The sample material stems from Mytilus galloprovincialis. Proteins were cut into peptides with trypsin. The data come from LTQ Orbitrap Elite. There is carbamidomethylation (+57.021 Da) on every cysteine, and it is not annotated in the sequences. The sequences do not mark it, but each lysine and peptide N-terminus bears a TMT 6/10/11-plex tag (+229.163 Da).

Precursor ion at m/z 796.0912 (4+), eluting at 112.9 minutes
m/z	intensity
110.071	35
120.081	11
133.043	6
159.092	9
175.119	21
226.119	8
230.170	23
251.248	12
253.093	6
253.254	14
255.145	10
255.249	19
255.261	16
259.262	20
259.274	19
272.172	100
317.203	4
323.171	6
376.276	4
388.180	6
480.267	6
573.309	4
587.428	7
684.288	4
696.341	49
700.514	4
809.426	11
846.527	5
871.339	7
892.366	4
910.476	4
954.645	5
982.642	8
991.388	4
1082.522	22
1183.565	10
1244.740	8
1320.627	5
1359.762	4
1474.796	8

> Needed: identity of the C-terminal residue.
Residue: arginine (R).

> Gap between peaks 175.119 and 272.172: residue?
Taking the difference yields 97.053, in agreement with proline (P), residue mass 97.053.

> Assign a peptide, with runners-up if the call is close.
SYTDITGDTHPPQWCSDFCCHDPR - 99%

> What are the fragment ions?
[(175.12, "y1"), (272.17, "y2"), (684.29, "y5"), (991.39, "y7"), (317.20, "b1"), (480.27, "b2"), (696.34, "b4"), (809.43, "b5"), (910.48, "b6"), (1082.52, "b8"), (1183.57, "b9"), (1320.63, "b10"), (255.15, "y2-NH3"), (226.12, "internal PQ"), (253.09, "internal HD"), (323.17, "internal PPQ"), (110.07, "immonium H"), (120.08, "immonium F"), (133.04, "immonium C(cam)"), (159.09, "immonium W"), (230.17, "tag ion")]

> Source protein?
Uncharacterized protein (MGAL_10B086348, A0A8B6D3K8), residues 27 to 50.